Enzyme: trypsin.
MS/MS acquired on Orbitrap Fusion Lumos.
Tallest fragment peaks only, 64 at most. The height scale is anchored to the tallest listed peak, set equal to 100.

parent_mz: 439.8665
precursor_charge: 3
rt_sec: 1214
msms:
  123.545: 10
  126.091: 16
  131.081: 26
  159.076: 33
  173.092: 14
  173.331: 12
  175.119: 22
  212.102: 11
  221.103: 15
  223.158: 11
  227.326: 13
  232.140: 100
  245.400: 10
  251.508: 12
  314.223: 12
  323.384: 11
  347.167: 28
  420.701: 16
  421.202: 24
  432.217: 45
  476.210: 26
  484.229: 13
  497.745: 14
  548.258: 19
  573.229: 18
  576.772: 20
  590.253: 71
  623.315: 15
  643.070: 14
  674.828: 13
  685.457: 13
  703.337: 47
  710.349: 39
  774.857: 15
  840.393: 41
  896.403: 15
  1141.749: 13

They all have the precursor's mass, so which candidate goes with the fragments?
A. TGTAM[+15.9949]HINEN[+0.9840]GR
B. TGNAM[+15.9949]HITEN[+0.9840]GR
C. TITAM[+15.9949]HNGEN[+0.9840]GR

Option: A; peptide: TGTAM[+15.9949]HINEN[+0.9840]GR. Match counts for b and y ions: 9 for A, 5 for B and 4 for C.

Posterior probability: 99%
Peak labels:
131.081 a2
159.076 b2
173.092 TA internal
175.119 y1
232.140 y2
347.167 y3
420.701 y7++
476.210 y4
573.229 y5-NH3
590.253 y5
703.337 y6
840.393 y7